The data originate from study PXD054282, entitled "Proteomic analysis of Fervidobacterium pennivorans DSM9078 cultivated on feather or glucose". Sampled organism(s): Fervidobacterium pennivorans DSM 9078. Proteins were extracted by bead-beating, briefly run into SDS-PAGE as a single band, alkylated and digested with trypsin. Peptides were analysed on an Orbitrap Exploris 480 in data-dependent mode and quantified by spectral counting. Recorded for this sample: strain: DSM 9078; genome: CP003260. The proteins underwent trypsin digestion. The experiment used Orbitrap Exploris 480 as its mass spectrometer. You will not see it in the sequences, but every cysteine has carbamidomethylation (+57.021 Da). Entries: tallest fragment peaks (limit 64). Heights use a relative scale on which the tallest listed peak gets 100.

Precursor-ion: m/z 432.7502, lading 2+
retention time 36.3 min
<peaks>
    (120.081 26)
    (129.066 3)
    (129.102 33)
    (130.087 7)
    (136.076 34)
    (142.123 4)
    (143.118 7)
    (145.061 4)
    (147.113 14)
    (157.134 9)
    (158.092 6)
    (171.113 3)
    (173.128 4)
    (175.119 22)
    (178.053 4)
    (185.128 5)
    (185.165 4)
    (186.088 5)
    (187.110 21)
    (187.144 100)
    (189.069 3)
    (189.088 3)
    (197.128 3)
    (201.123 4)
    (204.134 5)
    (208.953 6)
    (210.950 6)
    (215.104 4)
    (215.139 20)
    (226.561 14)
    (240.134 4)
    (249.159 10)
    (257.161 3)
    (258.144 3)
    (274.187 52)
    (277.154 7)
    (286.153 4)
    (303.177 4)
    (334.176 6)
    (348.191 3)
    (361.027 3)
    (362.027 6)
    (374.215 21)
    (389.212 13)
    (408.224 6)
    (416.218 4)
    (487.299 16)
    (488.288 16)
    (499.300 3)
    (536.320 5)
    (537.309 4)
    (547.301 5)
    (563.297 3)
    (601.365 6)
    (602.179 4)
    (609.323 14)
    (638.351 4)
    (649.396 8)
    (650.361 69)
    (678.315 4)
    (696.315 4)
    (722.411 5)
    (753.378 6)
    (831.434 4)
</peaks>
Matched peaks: int AG = 129.066 | immonium Y = 136.076 | int LA-CO = 157.134 | y1-NH3 = 158.092 | y1 = 175.119 | int LA = 185.128 | a2 = 187.144 | b2-H2O = 197.128 | b2 = 215.139 | int IY-CO = 249.159 | int IY = 277.154 | y3-NH3 = 286.153 | y3 = 303.177 | int YLA = 348.191 | y4 = 374.215 | y5 = 487.299 | y6 = 650.361
Call: TIYLAAGR
Est. probability: 99%
Runners-up: nothing close
Molecular formula: C39H65N11O11; Calculated mass: 863.4865 Da; Specificity: one end was not made by the enzyme